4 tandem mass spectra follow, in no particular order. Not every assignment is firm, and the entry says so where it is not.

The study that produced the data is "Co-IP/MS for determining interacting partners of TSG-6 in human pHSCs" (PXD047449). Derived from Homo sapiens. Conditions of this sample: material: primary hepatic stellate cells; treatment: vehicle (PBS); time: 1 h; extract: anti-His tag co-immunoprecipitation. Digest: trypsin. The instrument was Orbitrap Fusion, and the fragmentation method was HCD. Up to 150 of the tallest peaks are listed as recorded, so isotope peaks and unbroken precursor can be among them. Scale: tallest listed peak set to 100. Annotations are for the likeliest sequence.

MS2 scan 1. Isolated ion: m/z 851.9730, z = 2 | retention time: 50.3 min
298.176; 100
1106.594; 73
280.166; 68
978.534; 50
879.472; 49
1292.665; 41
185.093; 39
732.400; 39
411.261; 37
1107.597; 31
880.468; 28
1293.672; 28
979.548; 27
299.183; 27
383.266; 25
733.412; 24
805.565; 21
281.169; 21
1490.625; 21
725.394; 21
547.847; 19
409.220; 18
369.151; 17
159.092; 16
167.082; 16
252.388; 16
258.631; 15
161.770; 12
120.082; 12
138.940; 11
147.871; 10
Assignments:
| m/z | ion |
|---|---|
| 732.400 | y8 |
| 879.472 | y9 +F |
| 978.534 | y10 +V |
| 1106.594 | y11 +Q |
| 1292.665 | y12 +W |
| 185.093 | b2 +PS |
| 298.176 | b3 +L |
| 411.261 | b4 +L |
| 725.394 | b6 +WQ |
| 167.082 | b2-H2O |
| 280.166 | b3-H2O |
| 383.266 | a4 |
| 120.082 | Imm-F |
| 159.092 | Imm-W |
| 281.169 | b3-H2O isotope |
| 880.468 | y9 isotope |
| 1107.597 | y11 isotope |
| 1293.672 | y12 isotope |
Hits: {"PSLLWQVFGSATGLAR": "probable, 90%"}
Modifications: none; Monoisotopic mass: 1701.9202 Da; Organism: Homo sapiens; Precursor neutral mass: 1701.931 Da

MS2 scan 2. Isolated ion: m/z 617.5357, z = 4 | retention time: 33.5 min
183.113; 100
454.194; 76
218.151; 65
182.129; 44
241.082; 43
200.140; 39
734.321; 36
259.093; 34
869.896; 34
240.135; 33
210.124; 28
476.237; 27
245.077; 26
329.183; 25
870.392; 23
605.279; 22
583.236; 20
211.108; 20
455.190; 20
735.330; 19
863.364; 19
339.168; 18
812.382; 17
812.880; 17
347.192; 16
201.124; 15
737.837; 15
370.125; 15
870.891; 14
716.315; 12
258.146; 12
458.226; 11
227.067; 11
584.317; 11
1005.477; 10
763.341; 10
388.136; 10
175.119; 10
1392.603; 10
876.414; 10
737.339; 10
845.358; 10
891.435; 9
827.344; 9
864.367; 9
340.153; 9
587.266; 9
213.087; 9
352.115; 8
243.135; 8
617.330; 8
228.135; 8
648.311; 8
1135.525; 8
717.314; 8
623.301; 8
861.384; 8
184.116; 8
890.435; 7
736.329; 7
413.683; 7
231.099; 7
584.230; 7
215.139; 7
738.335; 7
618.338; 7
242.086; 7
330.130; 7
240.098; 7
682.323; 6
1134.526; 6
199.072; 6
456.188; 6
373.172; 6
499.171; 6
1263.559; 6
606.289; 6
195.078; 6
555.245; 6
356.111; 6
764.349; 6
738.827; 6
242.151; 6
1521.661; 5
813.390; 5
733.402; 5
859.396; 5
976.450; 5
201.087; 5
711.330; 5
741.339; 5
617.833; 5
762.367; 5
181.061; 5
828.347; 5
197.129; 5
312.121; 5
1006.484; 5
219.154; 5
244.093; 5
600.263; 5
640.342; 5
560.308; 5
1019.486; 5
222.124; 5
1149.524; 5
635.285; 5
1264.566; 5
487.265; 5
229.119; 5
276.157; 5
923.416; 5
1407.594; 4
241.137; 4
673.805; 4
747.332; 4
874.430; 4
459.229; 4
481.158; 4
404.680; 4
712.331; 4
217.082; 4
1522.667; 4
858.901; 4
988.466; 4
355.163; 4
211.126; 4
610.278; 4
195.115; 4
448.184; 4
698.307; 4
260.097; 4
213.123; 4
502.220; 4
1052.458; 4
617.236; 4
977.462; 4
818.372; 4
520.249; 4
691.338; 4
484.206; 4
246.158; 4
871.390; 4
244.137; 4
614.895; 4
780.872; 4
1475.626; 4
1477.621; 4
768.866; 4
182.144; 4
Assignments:
| m/z | ion |
|---|---|
| 218.151 | y2 +AK |
| 347.192 | y3 +E |
| 476.237 | y4 +E |
| 605.279 | y5 +E |
| 734.321 | y6 +E |
| 863.364 | y7 +E |
| 976.450 | y8 +L |
| 768.866 | y12^2 |
| 812.382 | y13^2 +S |
| 869.896 | y14^2 +N(+0.98) |
| 747.332 | y18^3 |
| 228.135 | b2 +QV |
| 201.124 | y2-NH3 |
| 458.226 | y4-H2O |
| 587.266 | y5-H2O |
| 716.315 | y6-H2O |
| 845.358 | y7-H2O |
| 861.384 | y14-NH3^2 |
| 210.124 | b2-H2O |
| 211.108 | b2-NH3 |
| 339.168 | b3-H2O |
| 340.153 | b3-NH3 |
| 454.194 | b4-H2O |
| 583.236 | b5-H2O |
| 711.330 | b6-H2O |
| 827.344 | b7-NH3 |
| 413.683 | b7-H2O^2 |
| 673.805 | b11-NH3^2 |
| 737.339 | b12-H2O^2 |
| 923.416 | b15-NH3^2 |
| 1052.458 | b17-NH3^2 |
| 200.140 | a2 |
| 329.183 | a3 |
| 201.087 | int. EA |
| 215.139 | int. LE-CO |
| 217.082 | int. ED-CO |
| 227.067 | int. ED-H2O |
| 229.119 | int. VE |
| 231.099 | int. EE-CO |
| 240.135 | int. EK-H2O |
| 241.082 | int. EE-H2O |
| 242.151 | int. QL |
| 243.135 | int. LE |
| 245.077 | int. ED |
| 258.146 | int. EK |
| 259.093 | int. EE |
| 312.121 | int. EEA-H2O |
| 330.130 | int. EEA |
| 355.163 | int. DEK-H2O |
| 370.125 | int. EEE-H2O |
| 373.172 | int. DEK |
| 388.136 | int. EEE |
| 520.249 | int. SFRE |
| 211.126 | b2-H2O isotope |
| 219.154 | y2 isotope |
| 241.137 | int. EK-H2O isotope |
| 242.086 | int. EE-H2O isotope |
| 260.097 | int. EE isotope |
| 459.229 | y4-H2O isotope |
| 712.331 | b6-H2O isotope |
| 717.314 | y6-H2O isotope |
| 735.330 | y6 isotope |
| 736.329 | y6 2nd isotope |
| 737.837 | b12-H2O^2 isotope |
| 738.335 | b12-H2O^2 2nd isotope |
| 812.880 | y13^2 isotope |
| 828.347 | b7-NH3 isotope |
| 864.367 | y7 isotope |
| 870.392 | y14^2 isotope |
| 870.891 | y14^2 2nd isotope |
| 871.390 | y14^2 3rd isotope |
Hits: {"QVEDEKN(+0.98)SFREQLEEEEEAK": "confident, 99%"}
Modifications: deamidation on N7; Monoisotopic mass: 2466.1034 Da; Organism: Homo sapiens; Precursor neutral mass: 2466.114 Da

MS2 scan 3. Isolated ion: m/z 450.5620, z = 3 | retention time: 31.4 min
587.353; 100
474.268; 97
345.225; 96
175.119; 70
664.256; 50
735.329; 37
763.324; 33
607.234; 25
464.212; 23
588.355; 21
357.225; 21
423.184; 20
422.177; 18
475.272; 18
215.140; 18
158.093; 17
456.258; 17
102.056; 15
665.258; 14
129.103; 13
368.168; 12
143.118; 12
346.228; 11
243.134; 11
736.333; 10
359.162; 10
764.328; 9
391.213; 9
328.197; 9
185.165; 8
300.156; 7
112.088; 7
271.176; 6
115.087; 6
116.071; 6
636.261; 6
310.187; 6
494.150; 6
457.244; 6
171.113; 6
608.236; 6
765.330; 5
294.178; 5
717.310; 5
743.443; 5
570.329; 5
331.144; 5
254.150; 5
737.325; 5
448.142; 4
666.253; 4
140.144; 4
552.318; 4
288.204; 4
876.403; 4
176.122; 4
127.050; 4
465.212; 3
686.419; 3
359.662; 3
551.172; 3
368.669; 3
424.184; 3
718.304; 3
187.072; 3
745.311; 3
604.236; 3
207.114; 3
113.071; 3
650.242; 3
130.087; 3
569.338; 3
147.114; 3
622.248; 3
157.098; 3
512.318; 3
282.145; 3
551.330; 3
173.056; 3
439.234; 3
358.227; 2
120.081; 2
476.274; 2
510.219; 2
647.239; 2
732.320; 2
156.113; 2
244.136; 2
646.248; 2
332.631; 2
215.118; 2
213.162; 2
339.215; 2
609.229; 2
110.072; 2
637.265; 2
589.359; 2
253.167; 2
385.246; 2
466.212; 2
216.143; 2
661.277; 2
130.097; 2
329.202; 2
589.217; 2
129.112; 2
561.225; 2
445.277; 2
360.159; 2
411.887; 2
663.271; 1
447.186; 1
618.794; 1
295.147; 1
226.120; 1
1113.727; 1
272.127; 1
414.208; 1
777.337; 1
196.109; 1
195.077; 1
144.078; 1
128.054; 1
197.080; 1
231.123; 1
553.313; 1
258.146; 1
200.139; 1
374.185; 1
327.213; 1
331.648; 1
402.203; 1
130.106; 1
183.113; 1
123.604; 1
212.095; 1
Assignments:
| m/z | ion |
|---|---|
| 175.119 | y1 +R |
| 345.225 | y3 +VA |
| 474.268 | y4 +E |
| 587.353 | y5 +I |
| 294.178 | y5^2 |
| 686.419 | y6 +V |
| 664.256 | b6 |
| 763.324 | b7 +V |
| 876.403 | b8 +I |
| 158.093 | y1-NH3 |
| 327.213 | y3-H2O |
| 328.197 | y3-NH3 |
| 456.258 | y4-H2O |
| 457.244 | y4-NH3 |
| 569.338 | y5-H2O |
| 570.329 | y5-NH3 |
| 646.248 | b6-H2O |
| 647.239 | b6-NH3 |
| 745.311 | b7-H2O |
| 636.261 | a6 |
| 735.329 | a7 |
| 143.118 | int. VA-CO |
| 171.113 | int. VA |
| 185.165 | int. VI-CO |
| 213.162 | int. VI |
| 215.140 | int. IE-CO |
| 243.134 | int. IE |
| 282.145 | int. EVA-H2O |
| 300.156 | int. EVA |
| 102.056 | Imm-E |
| 112.088 | Imm-R-NH3 |
| 120.081 | Imm-F |
| 129.112 | Imm-R |
| 176.122 | y1 isotope |
| 216.143 | int. IE-CO isotope |
| 244.136 | int. IE isotope |
| 329.202 | y3-NH3 isotope |
| 346.228 | y3 isotope |
| 475.272 | y4 isotope |
| 476.274 | y4 2nd isotope |
| 588.355 | y5 isotope |
| 589.359 | y5 2nd isotope |
| 637.265 | a6 isotope |
| 665.258 | b6 isotope |
| 736.333 | a7 isotope |
| 764.328 | b7 isotope |
| 765.330 | b7 2nd isotope |
Hits: {"TDQGFDVIEVAR": "probable, 90%"}
Modifications: none; Monoisotopic mass: 1348.6623 Da; Organism: Homo sapiens; Precursor neutral mass: 1348.664 Da

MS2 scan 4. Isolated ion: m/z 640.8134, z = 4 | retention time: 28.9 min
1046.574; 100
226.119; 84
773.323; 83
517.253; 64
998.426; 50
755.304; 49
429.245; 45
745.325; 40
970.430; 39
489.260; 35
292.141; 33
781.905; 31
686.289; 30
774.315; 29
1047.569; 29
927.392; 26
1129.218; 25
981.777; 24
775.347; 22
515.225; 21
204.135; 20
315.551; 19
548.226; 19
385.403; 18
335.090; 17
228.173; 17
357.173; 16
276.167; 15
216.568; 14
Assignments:
| m/z | ion |
|---|---|
| 204.135 | y2 +GK |
| 429.245 | y5 +GPA |
| 1046.574 | y12 |
| 489.260 | y17^3 |
| 781.905 | y18^2 +P |
| 515.225 | b5 |
| 686.289 | b7 +NG |
| 773.323 | b8 +S |
| 927.392 | b10 +PG |
| 998.426 | b11 +A |
| 755.304 | b8-H2O |
| 745.325 | a8 |
| 226.119 | int. PGA |
| 292.141 | int. PGH |
| 517.253 | int. PGAPGH |
| 1047.569 | y12 isotope |
Hits: {"GDRGENGSPGAPGAPGHP(+15.99)GPPGPVGPAGK": "unlikely, 15%", "GDRGENGSPGAPGAPGHPGPP(+15.99)GPVGPAGK": "unlikely, 15%"}
Precursor neutral mass: 2559.224 Da